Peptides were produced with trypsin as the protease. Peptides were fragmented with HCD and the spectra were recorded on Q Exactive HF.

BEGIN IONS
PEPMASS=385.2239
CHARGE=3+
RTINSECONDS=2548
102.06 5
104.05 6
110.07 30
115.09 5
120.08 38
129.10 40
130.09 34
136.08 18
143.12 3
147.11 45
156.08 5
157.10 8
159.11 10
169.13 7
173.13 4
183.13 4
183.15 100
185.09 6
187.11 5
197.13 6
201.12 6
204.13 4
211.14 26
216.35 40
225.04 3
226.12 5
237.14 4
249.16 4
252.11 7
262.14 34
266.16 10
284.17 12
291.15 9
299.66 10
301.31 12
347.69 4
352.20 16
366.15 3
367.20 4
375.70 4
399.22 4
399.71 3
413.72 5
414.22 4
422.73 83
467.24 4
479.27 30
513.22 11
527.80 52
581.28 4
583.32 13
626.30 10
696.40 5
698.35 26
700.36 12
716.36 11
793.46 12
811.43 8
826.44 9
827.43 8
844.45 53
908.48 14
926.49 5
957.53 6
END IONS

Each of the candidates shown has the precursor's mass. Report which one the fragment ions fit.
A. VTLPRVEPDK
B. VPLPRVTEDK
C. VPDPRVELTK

Result: B, VPLPRVTEDK.

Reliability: 99%
Fragment annotation:
| m/z | ion |
|---|---|
| 102.06 | immonium E |
| 129.10 | y1-H2O+ |
| 130.09 | y1-NH3+ |
| 147.11 | y1+ |
| 169.13 | a2+ |
| 197.13 | b2+ |
| 262.14 | y2+ |
| 352.20 | y9+++ |
| 413.72 | y7-H2O++ |
| 414.22 | y7-NH3++ |
| 422.73 | y7++ |
| 479.27 | y8++ |
| 527.80 | y9++ |
| 583.32 | int. PRVTE |
| 698.35 | int. PRVTED |
| 826.44 | y7-H2O+ |
| 827.43 | y7-NH3+ |
| 844.45 | y7+ |
| 957.53 | y8+ |